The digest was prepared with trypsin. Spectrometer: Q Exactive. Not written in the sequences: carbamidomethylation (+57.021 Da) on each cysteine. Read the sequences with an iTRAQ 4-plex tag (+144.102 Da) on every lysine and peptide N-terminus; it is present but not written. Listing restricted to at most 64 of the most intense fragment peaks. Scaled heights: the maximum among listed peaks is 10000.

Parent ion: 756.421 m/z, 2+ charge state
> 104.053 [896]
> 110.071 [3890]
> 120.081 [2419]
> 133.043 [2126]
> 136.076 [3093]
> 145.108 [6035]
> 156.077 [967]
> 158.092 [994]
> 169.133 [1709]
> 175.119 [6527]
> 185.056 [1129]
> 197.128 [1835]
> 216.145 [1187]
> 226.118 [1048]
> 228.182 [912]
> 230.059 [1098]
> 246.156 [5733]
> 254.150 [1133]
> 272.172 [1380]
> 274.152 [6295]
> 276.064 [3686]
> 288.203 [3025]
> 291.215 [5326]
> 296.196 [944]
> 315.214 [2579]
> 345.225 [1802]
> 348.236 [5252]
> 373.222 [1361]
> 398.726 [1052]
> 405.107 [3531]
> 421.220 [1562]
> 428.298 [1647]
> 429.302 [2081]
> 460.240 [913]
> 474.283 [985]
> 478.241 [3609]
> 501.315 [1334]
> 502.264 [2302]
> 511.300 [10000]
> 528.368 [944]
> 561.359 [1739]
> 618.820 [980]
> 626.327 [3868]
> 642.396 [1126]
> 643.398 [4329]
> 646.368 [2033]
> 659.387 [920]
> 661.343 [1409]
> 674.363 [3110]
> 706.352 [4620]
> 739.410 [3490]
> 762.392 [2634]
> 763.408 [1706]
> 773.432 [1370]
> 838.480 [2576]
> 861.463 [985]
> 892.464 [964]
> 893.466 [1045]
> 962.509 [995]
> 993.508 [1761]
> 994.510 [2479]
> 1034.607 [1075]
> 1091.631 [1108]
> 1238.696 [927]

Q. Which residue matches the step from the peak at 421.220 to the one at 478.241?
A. That is a gap of 57.021, so it matches glycine (G) (residue mass 57.021).

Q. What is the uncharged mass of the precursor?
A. Evaluating 2 × (m/z − 1.00728) gives 1510.827 Da.

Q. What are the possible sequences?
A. EFGPVVIDYGK
ID confidence: 99%

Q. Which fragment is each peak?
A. 291.22 y(1), 348.24 y(2), 511.30 y(3), 626.33 y(4), 739.41 y(5), 838.48 y(6), 1034.61 y(8), 1091.63 y(9), 1238.70 y(10), 274.15 b(1), 421.22 b(2), 478.24 b(3), 674.36 b(5), 773.43 b(6), 246.16 a(1), 646.37 a(5), 169.13 int(PV-CO), 197.13 int(PV), 254.15 int(GPV), 296.20 int(PVV), 120.08 imm. F, 136.08 imm. Y, 145.11 tag ion

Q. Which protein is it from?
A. Cytoplasmic dynein 1 heavy chain 1 (Dync1h1, Q9JHU4), residues 1099 to 1109.

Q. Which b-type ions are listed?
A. b1, b2, b3, b5 and b6.

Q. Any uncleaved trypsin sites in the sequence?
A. It has none.

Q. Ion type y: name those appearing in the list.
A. y1, y2, y3, y4, y5, y6, y8, y9 and y10.